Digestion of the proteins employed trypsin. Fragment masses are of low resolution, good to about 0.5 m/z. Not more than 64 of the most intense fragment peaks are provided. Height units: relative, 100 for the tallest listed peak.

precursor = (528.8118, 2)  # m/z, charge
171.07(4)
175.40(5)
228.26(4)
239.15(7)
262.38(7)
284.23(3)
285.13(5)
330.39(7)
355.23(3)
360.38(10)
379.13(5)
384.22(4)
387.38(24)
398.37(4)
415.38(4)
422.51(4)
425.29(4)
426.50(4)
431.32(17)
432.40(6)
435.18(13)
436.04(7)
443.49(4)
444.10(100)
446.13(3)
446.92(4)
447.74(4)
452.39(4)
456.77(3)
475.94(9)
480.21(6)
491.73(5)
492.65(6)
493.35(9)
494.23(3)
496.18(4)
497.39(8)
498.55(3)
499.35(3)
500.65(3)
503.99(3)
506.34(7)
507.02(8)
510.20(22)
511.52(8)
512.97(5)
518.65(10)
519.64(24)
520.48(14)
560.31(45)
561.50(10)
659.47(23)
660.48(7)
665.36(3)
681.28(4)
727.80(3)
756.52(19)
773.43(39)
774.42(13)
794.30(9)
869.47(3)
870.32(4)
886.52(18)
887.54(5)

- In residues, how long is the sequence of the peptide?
  It contains 10 residues.

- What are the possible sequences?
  {"AVINVEAGKR": "very high"}

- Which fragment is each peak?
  {"171.07": "b2", "284.23": "b3", "360.38": "y3", "387.38": "y7^2+", "398.37": "b4", "431.32": "y4", "432.40": "y4 isotope", "444.10": "y8^2+", "493.35": "y9^2+", "497.39": "b5", "498.55": "b5 isotope", "519.64": "precursor-H2O^2+", "560.31": "y5", "561.50": "y5 isotope", "659.47": "y6", "660.48": "y6 isotope", "756.52": "y7-NH3", "773.43": "y7", "774.42": "y7 isotope", "886.52": "y8", "887.54": "y8 isotope"}

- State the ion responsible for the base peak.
  What appears at m/z 444.10 is y8^2+, namely the last 8 residues (INVEAGKR), charge 2+.

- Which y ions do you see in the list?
  y3, y4, y5, y6, y7, y8 and y9.